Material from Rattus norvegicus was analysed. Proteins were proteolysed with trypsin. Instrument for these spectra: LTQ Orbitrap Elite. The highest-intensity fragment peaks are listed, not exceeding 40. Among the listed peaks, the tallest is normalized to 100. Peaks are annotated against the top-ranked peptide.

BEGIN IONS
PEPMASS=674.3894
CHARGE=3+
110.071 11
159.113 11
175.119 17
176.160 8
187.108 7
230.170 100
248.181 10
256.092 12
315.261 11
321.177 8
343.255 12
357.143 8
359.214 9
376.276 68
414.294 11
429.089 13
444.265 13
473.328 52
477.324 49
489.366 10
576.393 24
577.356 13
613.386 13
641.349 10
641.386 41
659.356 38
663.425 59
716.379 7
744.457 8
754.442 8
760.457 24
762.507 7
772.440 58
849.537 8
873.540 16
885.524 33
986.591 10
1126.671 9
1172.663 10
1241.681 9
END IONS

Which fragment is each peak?
y1 +K(+229.16) (376.28), y2 +T (477.32), y3 +V (576.39), y4 +S (663.43), b2 +(+229.16)-VD (444.27), b4 +QS (659.36), b5 +I (772.44), b6 +L (885.52), b4-18 (641.35), int. SV-28 (159.11), int. SV (187.11), intact tag (230.17)

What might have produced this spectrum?
(+229.16)-VDQSILTGESVSVTK(+229.16) (0.99)

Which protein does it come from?
Sarcoplasmic/endoplasmic reticulum calcium ATPase 3 (Atp2a3, P18596), residues 175 to 189.

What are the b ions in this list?
b2, b4, b5 and b6.